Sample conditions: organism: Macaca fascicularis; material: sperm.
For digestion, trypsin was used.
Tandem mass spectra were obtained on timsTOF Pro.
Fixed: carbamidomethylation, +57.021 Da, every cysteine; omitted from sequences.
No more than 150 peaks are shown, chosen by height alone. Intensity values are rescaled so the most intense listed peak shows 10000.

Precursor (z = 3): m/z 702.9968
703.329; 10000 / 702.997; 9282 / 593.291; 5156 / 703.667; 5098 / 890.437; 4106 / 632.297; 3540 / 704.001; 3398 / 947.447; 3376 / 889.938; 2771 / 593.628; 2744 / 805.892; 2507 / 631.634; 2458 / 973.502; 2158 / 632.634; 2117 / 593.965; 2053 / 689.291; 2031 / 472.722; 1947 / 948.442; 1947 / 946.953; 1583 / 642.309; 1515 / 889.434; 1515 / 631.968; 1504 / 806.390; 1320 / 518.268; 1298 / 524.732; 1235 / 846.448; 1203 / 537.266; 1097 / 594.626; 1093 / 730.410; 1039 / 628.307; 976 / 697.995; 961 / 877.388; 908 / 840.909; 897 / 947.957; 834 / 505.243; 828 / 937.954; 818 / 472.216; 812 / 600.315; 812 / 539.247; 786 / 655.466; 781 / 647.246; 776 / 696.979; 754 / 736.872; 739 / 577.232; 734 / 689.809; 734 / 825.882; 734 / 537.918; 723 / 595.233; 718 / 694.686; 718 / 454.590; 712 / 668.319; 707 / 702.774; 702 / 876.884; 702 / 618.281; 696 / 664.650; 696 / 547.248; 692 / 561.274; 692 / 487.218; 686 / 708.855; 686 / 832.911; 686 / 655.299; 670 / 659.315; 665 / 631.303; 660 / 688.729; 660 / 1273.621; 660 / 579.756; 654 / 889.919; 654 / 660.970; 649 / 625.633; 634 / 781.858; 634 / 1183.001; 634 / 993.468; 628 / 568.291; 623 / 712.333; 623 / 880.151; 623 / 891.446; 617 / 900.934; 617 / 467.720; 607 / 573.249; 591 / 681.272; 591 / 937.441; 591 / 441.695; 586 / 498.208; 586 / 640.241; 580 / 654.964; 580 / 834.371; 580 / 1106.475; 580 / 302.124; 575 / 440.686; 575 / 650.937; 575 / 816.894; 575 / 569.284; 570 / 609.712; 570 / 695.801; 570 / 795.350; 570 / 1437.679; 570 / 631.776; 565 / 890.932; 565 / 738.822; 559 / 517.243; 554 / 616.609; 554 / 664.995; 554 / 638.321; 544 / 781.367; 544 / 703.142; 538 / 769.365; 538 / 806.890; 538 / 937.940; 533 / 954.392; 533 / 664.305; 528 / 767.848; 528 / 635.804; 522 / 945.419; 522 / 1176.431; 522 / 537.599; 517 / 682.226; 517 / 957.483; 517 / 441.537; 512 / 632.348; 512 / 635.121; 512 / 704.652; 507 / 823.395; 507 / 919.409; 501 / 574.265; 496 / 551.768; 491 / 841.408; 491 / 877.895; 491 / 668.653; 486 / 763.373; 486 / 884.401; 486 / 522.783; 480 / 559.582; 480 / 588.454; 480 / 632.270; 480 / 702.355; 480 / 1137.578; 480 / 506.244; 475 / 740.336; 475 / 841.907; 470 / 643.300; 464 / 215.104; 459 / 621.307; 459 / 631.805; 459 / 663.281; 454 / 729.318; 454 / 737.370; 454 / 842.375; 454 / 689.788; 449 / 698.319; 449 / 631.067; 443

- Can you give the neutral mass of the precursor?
  2105.969 Da, which is the difference m/z − 1.00728 multiplied by 3.

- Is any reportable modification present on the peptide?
  Modifications to report: none.

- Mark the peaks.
  518.27 y4 | 973.50 y8 | 1273.62 y10 | 840.91 y14++ | 889.43 y15++ | 593.29 y15+++ | 946.95 y16++ | 631.63 y16+++ | 215.10 b2 | 834.37 b8 | 631.78 b11++ | 689.29 b12++ | 738.82 b13++ | 945.42 b16++ | 628.31 y10-H2O++ | 954.39 b9-NH3 | 703.00 parent+++ | 593.63 y15+++ M+1 | 593.97 y15+++ M+2 | 631.97 y16+++ M+1 | 689.79 b12++ M+1 | 703.33 parent+++ M+1 | 703.67 parent+++ M+2 | 704.00 parent+++ M+3 | 841.41 y14++ M+1 | 841.91 y14++ M+2 | 889.94 y15++ M+1 | 890.44 y15++ M+2 | 890.93 y15++ M+3 | 947.45 y16++ M+1 | 947.96 y16++ M+2

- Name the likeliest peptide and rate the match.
  DVDPAHAQHYQDVLYHAK (confident, 99%)